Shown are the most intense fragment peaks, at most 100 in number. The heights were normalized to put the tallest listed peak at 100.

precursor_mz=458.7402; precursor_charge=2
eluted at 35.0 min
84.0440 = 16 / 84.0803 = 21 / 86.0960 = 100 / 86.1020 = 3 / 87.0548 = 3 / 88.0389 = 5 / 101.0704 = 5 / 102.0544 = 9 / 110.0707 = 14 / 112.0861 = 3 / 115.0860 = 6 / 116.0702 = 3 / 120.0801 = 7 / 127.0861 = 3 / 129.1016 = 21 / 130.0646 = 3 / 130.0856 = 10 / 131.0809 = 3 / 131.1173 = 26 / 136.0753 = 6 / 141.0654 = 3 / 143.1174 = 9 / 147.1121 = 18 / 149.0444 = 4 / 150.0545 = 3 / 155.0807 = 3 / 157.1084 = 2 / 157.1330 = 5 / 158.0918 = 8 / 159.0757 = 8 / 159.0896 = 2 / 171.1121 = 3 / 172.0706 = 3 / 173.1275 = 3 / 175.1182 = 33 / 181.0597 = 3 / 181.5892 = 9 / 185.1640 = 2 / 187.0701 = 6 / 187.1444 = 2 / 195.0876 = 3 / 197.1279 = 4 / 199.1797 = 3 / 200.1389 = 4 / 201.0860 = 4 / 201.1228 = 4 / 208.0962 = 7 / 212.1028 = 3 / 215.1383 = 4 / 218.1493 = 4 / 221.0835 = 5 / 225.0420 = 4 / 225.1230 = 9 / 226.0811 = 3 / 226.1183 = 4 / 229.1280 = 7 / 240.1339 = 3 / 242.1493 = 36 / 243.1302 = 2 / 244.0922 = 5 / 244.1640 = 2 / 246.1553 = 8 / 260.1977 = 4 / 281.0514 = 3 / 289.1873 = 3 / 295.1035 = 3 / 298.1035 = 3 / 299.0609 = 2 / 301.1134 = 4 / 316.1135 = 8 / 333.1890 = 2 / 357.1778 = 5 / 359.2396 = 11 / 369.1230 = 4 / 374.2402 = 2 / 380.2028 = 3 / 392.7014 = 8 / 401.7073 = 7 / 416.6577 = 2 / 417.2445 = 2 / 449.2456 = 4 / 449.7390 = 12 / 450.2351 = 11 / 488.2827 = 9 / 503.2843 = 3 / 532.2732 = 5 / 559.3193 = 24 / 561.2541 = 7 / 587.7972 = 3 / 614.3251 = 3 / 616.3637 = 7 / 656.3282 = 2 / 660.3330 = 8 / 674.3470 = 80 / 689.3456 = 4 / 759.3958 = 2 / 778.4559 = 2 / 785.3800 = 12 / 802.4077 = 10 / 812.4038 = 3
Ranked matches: {"NGELENIK": "fair, 75%"}
Interpreted peaks: y1 (147.1121) | y2 (260.1977) | y3 (374.2402) | y4 (503.2843) | y5 (616.3637) | b2 (172.0706) | b3 (301.1134) | y1-H2O (129.1016) | y1-NH3 (130.0856) | a1 (87.0548) | precursor-H2O++ (449.7390) | precursor-NH3++ (450.2351) | internal LEN (357.1778) | imm. E-H2O (84.0440) | imm. K-NH3 (84.0803) | imm. L/I (86.0960) | imm. E (102.0544)

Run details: Sampled organism(s): Homo sapiens. Sample details: material: sural nerve tissue, fresh frozen; extract: RIPA buffer then 8 M urea, Bullet Blender; dose: 4700 µg tissue. The peptides come from proteins digested with trypsin. Mass spectrometer: Orbitrap Eclipse. Fragmentation method: HCD.